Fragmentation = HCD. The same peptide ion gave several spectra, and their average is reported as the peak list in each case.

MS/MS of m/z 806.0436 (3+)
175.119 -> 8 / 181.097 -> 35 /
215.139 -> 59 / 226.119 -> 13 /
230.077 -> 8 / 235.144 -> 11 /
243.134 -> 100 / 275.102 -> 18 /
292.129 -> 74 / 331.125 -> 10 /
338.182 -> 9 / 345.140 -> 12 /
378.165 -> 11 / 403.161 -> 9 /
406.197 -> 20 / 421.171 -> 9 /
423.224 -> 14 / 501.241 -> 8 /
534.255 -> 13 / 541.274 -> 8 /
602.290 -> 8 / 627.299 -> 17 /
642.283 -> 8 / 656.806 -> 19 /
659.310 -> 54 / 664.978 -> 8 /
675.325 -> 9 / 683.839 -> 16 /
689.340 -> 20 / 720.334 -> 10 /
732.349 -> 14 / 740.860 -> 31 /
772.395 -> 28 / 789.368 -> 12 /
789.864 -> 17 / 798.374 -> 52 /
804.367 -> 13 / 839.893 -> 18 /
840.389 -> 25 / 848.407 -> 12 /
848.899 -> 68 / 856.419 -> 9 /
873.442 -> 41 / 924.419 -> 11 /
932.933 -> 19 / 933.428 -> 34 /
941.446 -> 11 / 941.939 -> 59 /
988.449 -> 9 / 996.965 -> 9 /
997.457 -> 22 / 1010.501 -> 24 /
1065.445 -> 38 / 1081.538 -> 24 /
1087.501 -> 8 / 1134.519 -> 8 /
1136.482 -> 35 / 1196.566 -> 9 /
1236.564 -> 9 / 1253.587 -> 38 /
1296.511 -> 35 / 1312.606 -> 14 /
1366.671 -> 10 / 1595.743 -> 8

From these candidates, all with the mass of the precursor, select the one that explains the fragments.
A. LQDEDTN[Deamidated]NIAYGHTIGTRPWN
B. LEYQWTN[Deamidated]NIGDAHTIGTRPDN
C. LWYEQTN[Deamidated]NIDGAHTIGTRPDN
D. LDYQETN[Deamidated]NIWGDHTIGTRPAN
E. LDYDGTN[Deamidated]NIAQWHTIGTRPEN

B.

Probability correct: 0.85
Alternative assignments: LEYQWTNN[Deamidated]IGDAHTIGTRPDN, 0.15
Peak identities (first sequence): 345.140 = y_3, 501.241 = y_4, 602.290 = y_5, 659.310 = y_6, 772.395 = y_7, 873.442 = y_8, 1010.501 = y_9, 1081.538 = y_10, 541.274 = y_10 2+, 1196.566 = y_11, 1253.587 = y_12, 627.299 = y_12 2+, 1366.671 = y_13, 683.839 = y_13 2+, 740.860 = y_14 2+, 1595.743 = y_15, 798.374 = y_15 2+, 848.899 = y_16 2+, 941.939 = y_17 2+, 1087.501 = y_19 2+, 243.134 = b_2, 406.197 = b_3, 534.255 = b_4, 720.334 = b_5, 230.077 = y_2-H2O, 642.283 = y_6-NH3, 856.419 = y_8-NH3, 1236.564 = y_12-NH3, 675.325 = y_13-NH3 2+, 732.349 = y_14-NH3 2+, 789.368 = y_15-H2O 2+, 789.864 = y_15-NH3 2+, 839.893 = y_16-H2O 2+, 840.389 = y_16-NH3 2+, 932.933 = y_17-H2O 2+, 933.428 = y_17-NH3 2+, 996.965 = y_18-H2O 2+, 997.457 = y_18-NH3 2+, 215.139 = a_2, 292.129 = internal YQ, 331.125 = internal TN[Deamidated]N, 403.161 = internal WTN[Deamidated], 421.171 = internal EYQ